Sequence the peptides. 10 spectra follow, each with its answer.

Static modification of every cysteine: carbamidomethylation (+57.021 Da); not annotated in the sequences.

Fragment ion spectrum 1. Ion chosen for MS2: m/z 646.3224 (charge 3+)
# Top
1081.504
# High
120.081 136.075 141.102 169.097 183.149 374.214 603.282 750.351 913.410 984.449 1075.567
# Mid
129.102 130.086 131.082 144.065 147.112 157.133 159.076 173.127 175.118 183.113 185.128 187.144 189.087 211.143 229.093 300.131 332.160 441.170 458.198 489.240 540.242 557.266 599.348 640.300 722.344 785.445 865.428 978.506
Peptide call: SANNAVVTVPAYFNDAQR
Posterior probability: 99%
Molecular formula: C84H129N25O28
Mass error: +0.8 ppm
Protein match: Hsp70 family ATPase (DASC09_040250, A0AAV5QP65)
Order not fixed by the main ion series: S1-A2, N3-A5, V7-V9, A16-Q17
Annotation:
- 175.118: y1
- 374.214: y3
- 489.240: y4
- 603.282: y5
- 750.351: y6
- 913.410: y7
- 984.449: y8
- 1081.504: y9
- 159.076: b2
- 458.198: b5
- 557.266: b6
- 441.170: b5-NH3
- 540.242: b6-NH3
- 131.082: a2
- 141.102: internal PA-CO
- 169.097: internal PA
- 229.093: internal NN
- 300.131: internal ANN
- 332.160: internal PAY
- 120.081: Imm-F
- 136.075: Imm-Y

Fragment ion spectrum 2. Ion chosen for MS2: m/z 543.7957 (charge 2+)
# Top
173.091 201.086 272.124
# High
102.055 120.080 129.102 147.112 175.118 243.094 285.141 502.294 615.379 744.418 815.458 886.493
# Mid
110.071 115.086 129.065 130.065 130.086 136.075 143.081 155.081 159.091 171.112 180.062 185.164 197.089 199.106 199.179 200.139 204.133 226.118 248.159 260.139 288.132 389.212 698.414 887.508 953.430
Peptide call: AEAAELLVDR
Posterior probability: 99%
Molecular formula: C46H79N13O17
Mass error: +4.7 ppm
Protein match: Protein transport protein SEC23 (DASC09_014200, A0AAV5QHX8)
Order not fixed by the main ion series: A1-E2, V8-D9
Annotation:
- 175.118: y1
- 389.212: y3
- 502.294: y4
- 615.379: y5
- 744.418: y6
- 815.458: y7
- 886.493: y8
- 201.086: b2
- 272.124: b3
- 173.091: a2
- 115.086: internal AA-CO
- 143.081: internal AA
- 102.055: Imm-E

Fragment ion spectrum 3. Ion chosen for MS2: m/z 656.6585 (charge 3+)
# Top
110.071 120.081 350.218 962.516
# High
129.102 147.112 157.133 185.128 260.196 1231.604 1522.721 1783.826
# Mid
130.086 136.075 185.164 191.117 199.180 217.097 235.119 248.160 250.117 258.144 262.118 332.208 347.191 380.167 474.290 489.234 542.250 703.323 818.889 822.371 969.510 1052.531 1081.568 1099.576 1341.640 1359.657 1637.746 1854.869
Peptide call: LAFNYQFDSIREHAEK
Posterior probability: 99%
Molecular formula: C89H130N24O27
Mass error: -0.0 ppm
Protein match: Lipid-binding protein (DASC09_013650, A0AAV5QI27)
Order not fixed by the main ion series: F7-D8, S9-H13, A14-E15
Annotation:
- 147.112: y1
- 347.191: y3
- 969.510: y8
- 1231.604: y10
- 1359.657: y11
- 1522.721: y12
- 818.889: y13 2+
- 1783.826: y14
- 1854.869: y15
- 185.128: b2
- 129.102: y1-H2O
- 130.086: y1-NH3
- 258.144: y2-H2O
- 1341.640: y11-H2O
- 157.133: a2
- 262.118: internal FN
- 110.071: Imm-H
- 120.081: Imm-F
- 136.075: Imm-Y

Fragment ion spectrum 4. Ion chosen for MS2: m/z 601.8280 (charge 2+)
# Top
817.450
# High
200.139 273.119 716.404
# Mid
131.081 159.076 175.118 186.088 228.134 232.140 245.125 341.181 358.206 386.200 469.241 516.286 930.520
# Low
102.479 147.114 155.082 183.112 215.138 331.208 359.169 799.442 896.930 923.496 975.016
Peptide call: SANITISNAVGR
Posterior probability: 99%
Molecular formula: C49H87N17O18
Mass error: -0.0 ppm
Protein match: non-chaperonin molecular chaperone ATPase (DASC09_016830, A0AAV5QHV0)
Order not fixed by the main ion series: S1-A2, I6-S7, N8-A9
Annotation:
- 175.118: y1
- 232.140: y2
- 331.208: y3
- 516.286: y5
- 716.404: y7
- 817.450: y8
- 159.076: b2
- 273.119: b3
- 386.200: b4
- 799.442: y8-H2O
- 469.241: b5-H2O
- 131.081: a2
- 245.125: a3
- 358.206: a4
- 186.088: internal AN
- 200.139: internal NI-CO
- 215.138: internal IT
- 228.134: internal NI

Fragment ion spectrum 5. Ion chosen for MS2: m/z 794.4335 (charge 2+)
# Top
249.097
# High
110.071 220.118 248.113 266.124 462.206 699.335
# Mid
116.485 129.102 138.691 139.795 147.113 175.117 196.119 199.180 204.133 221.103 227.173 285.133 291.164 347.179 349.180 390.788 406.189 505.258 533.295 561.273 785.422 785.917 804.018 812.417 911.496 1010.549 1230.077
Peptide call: QHVNVVVIGHVDSGK
Posterior probability: 99%
Molecular formula: C69H114N22O21
Mass error: -0.3 ppm
Protein match: Elongation factor 1-alpha (DASC09_009800, A0AAV5QFD5)
Order not fixed by the main ion series: Q1-H2, V3-V5, G9-H10
Annotation:
- 147.113: y1
- 204.133: y2
- 291.164: y3
- 406.189: y4
- 505.258: y5
- 699.335: y7
- 812.417: y8
- 911.496: y9
- 1010.549: y10
- 266.124: b2
- 129.102: y1-H2O
- 248.113: b2-H2O
- 249.097: b2-NH3
- 347.179: b3-H2O
- 462.206: b4-NH3
- 561.273: b5-NH3
- 533.295: b10-H2O 2+
- 785.422: p-H2O 2+
- 785.917: p-NH3 2+
- 110.071: Imm-H

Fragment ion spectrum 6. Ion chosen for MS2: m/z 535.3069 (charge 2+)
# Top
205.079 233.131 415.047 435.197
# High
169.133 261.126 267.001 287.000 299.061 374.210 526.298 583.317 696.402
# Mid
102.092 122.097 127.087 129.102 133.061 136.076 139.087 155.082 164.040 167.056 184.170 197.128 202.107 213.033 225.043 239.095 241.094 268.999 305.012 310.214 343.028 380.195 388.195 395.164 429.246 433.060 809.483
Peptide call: M[Oxidation]ILIGPPGAGK
Posterior probability: 99%
Molecular formula: C48H84N12O13S
Mass error: -0.8 ppm
Protein match: Adenylate kinase (ADK1, A0AAV5QXF8)
Order not fixed by the main ion series: M1-I2, P7-K11
Annotation:
- 429.246: y5
- 526.298: y6
- 583.317: y7
- 696.402: y8
- 809.483: y9
- 261.126: b2
- 374.210: b3
- 129.102: y1-H2O
- 197.128: b2-CH4SO
- 310.214: b3-CH4SO
- 233.131: a2
- 380.195: internal PPGAG

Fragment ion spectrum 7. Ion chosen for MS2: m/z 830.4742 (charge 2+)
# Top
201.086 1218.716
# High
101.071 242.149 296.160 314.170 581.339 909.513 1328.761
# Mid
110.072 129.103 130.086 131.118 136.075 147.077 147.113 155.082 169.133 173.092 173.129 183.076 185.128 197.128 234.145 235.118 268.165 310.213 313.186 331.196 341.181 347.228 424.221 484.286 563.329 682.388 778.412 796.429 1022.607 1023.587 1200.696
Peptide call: EALQPVIVNTPHLTK
Posterior probability: 90%
Molecular formula: C75H126N20O22
Mass error: -1.0 ppm
Protein match: Ssz1 protein (DASC09_049550, A0AAV5QRT9)
Order not fixed by the main ion series: E1-A2, P5-I7, V8-T14
Annotation:
- 147.113: y1
- 909.513: y8
- 1218.716: y11
- 201.086: b2
- 314.170: b3
- 129.103: y1-H2O
- 130.086: y1-NH3
- 1200.696: y11-H2O
- 1328.761: y12-H2O
- 183.076: b2-H2O
- 296.160: b3-H2O
- 424.221: b4-H2O
- 173.092: a2
- 169.133: internal PV-CO
- 185.128: internal AL
- 197.128: internal PV
- 235.118: internal PH
- 242.149: internal LQ
- 310.213: internal PVI
- 313.186: internal ALQ
- 101.071: Imm-Q
- 110.072: Imm-H

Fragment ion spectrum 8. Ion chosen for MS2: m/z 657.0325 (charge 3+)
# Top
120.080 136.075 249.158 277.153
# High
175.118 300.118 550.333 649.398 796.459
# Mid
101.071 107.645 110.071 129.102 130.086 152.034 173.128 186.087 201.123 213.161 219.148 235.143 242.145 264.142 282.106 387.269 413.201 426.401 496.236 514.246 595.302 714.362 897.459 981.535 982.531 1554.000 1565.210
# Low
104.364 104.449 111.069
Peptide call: YLVPSDLTVGQFVYVIR
Posterior probability: 90%
Molecular formula: C94H145N21O25
Mass error: +1.8 ppm
Protein match: Autophagy-related protein (DASC09_058130, A0AAV5QVD2)
Order not fixed by the main ion series: Y1-L2, V3-V9, G10-Q11, V15-I16
Annotation:
- 175.118: y1
- 387.269: y3
- 550.333: y4
- 649.398: y5
- 796.459: y6
- 981.535: y8
- 277.153: b2
- 249.158: a2
- 173.128: internal TV-CO
- 186.087: internal GQ
- 201.123: internal TV
- 282.106: internal PSD-H2O
- 300.118: internal PSD
- 413.201: internal PSDL
- 514.246: internal PSDLT
- 101.071: Imm-Q
- 120.080: Imm-F
- 136.075: Imm-Y
- 982.531: y8 M+1

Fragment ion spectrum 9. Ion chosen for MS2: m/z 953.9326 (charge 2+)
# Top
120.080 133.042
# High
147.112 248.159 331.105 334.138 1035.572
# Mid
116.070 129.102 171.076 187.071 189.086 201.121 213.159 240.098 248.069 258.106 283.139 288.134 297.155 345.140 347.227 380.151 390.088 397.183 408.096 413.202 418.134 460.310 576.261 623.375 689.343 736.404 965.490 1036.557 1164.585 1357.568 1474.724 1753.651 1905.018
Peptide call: STCSCFEPSLDYIVTK
Posterior probability: 90%
Molecular formula: C82H127N19O29S2
Mass error: +0.9 ppm
Protein match: Pyrimidine-specific carbamoyl phosphate synthase-aspartate carbamoyl transferase (DASC09_030610, A0AAV5QM84)
Order not fixed by the main ion series: S1-T2, C3-E7, P8-D11
Annotation:
- 147.112: y1
- 248.159: y2
- 347.227: y3
- 460.310: y4
- 623.375: y5
- 1035.572: y9
- 189.086: b2
- 129.102: y1-H2O
- 171.076: b2-H2O
- 331.105: b3-H2O
- 418.134: b4-H2O
- 390.088: internal CSC-H2O
- 408.096: internal CSC
- 413.202: internal PSLD
- 576.261: internal PSLDY
- 689.343: internal PSLDYI
- 120.080: Imm-F
- 133.042: Imm-C(cam)

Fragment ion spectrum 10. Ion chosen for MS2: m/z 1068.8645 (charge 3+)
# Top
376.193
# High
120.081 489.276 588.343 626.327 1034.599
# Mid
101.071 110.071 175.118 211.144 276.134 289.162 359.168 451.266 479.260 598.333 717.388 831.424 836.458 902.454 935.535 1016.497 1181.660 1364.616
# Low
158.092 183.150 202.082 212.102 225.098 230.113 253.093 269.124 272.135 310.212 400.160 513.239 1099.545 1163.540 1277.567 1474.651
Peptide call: LIDHFPLVVFQTGSGTQSNM[Oxidation]NANEVISNR
Posterior probability: 99%
Molecular formula: C138H218N40O46S
Mass error: +1.5 ppm
Protein match: fumarate hydratase (DASC09_044990, A0AAV5QR16)
Order not fixed by the main ion series: L1-H4, P6-L7, Q11-Q17
Annotation:
- 175.118: y1
- 289.162: y2
- 376.193: y3
- 489.276: y4
- 588.343: y5
- 717.388: y6
- 831.424: y7
- 902.454: y8
- 1016.497: y9
- 1163.540: y10
- 1277.567: y11
- 1364.616: y12
- 479.260: b4
- 626.327: b5
- 836.458: b7
- 935.535: b8
- 1034.599: b9
- 1181.660: b10
- 158.092: y1-NH3
- 272.135: y2-NH3
- 359.168: y3-NH3
- 1099.545: y10-CH4SO
- 1474.651: y13-H2O
- 451.266: a4
- 598.333: a5
- 183.150: internal PL-CO
- 202.082: internal SN
- 211.144: internal PL
- 212.102: internal QT-H2O
- 225.098: internal DH-CO
- 230.113: internal QT
- 253.093: internal DH
- 276.134: internal FQ
- 310.212: internal PLV
- 400.160: internal DHF
- 513.239: internal IDHF
- 101.071: Imm-Q
- 110.071: Imm-H
- 120.081: Imm-F

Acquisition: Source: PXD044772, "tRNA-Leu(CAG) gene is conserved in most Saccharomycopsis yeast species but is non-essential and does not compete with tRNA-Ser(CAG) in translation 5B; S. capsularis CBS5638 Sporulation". Sampled organism(s): Saccharomycopsis capsularis. The peptides come from proteins digested with trypsin. Recorded on Q Exactive. The peak lists were processed by MaxQuant, which moves fragments of known charge to their 1+ m/z.